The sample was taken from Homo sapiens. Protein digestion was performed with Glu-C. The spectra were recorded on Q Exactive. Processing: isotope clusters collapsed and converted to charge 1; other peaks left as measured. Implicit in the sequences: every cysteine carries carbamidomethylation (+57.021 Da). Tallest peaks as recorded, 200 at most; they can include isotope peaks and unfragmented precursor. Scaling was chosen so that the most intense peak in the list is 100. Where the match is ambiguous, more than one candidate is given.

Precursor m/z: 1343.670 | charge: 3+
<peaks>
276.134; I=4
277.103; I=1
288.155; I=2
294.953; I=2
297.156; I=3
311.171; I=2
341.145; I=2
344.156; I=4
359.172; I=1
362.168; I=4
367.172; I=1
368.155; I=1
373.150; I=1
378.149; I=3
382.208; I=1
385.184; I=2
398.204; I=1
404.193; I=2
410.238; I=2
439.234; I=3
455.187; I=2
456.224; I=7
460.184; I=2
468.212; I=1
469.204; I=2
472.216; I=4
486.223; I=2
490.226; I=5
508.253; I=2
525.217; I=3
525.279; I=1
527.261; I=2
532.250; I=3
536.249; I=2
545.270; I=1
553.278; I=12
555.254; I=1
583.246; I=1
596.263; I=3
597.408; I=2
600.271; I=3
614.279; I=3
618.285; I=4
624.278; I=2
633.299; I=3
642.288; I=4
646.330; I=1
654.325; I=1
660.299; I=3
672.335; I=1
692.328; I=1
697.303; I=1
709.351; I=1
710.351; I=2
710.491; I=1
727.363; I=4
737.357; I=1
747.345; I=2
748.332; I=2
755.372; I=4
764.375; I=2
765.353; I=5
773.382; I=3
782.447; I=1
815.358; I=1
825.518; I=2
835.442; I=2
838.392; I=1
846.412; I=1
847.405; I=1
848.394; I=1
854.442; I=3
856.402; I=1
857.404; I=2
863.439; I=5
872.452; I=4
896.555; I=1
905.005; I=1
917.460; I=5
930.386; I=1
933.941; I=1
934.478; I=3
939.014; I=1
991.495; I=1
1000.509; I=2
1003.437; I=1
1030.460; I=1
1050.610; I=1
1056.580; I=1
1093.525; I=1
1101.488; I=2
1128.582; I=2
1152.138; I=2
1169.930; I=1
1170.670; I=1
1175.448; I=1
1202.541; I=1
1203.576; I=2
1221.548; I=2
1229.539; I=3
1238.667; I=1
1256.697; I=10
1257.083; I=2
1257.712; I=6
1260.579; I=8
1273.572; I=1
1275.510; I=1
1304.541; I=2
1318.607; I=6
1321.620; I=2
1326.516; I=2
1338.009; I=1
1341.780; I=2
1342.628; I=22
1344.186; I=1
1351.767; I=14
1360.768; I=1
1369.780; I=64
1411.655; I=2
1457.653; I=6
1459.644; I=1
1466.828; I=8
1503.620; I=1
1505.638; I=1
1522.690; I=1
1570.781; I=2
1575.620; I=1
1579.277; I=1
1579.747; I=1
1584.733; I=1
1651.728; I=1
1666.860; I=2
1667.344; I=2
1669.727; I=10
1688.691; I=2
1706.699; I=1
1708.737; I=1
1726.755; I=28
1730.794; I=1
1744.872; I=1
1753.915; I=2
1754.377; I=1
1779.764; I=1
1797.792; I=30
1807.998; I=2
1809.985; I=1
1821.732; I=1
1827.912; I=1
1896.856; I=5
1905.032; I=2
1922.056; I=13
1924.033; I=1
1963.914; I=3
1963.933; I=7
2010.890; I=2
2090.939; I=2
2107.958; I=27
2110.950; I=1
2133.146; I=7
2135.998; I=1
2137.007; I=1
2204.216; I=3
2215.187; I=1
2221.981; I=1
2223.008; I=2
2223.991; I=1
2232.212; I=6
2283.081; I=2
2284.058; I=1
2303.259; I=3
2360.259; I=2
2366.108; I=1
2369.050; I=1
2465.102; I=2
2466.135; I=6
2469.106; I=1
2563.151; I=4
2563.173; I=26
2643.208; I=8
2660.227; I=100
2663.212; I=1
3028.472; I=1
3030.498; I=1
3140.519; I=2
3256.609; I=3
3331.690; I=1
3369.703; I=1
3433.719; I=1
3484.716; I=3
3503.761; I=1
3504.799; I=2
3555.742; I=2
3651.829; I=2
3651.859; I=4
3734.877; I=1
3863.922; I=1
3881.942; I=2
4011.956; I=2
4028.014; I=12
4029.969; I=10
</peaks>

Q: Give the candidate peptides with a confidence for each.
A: SLSWADLVQKKIPPPFNPNVAGPDDIRNFDTAFTEE
Confidence in the match: confident

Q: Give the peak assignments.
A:
y2 +EE	277.103
y3 +T	378.149
y4 +F	525.217
y5 +A	596.263
y6 +T	697.303
y10	1229.539
y12 +DI	1457.653
y14 +PD	1669.727
y15 +G	1726.755
y16 +A	1797.792
y17 +V	1896.856
y18 +N	2010.890
y19 +P	2107.958
y20 +N	2221.981
y21 +F	2369.050
y22 +P	2466.135
y23 +P	2563.173
y24 +P	2660.227
y28++	1579.277
y29 +V	3256.609
y30 +L	3369.703
y31 +D	3484.716
y32 +A	3555.742
b3 +SLS	288.155
b5 +WA	545.270
b6 +D	660.299
b7 +L	773.382
b8 +V	872.452
b9 +Q	1000.509
b11 +KK	1256.697
b12 +I	1369.780
b13 +P	1466.828
b14++ +P	782.447
b16 +PF	1807.998
b17 +N	1922.056
b19 +PN	2133.146
b20 +V	2232.212
b21 +A	2303.259
b21++	1152.138
b22 +G	2360.259
b30++	1666.860
b31 +T	3433.719
b33 +AF	3651.859
b35 +TE	3881.942
y14-H2O	1651.728
y15-H2O	1708.737
y16-H2O	1779.764
y19-NH3	2090.939
y23-NH3++	1273.572
y24-NH3	2643.208
y24-H2O++	1321.620
y28-NH3	3140.519
y28-NH3++	1570.781
b4-H2O	456.224
b5-H2O	527.261
b6-H2O	642.288
b7-H2O	755.372
b8-H2O	854.442
b12-H2O	1351.767
b17-NH3	1905.032
b20-NH3	2215.187
b34-H2O	3734.877
b35-H2O	3863.922
a12	1341.780
a20	2204.216
precursor-NH3+++	1338.009
PNV internal	311.171
AGPD internal	341.145
PFN internal	359.172
WAD internal	373.150
PNVA internal	382.208
PPPF internal	439.234
SWAD internal	460.184
PPPFN internal	553.278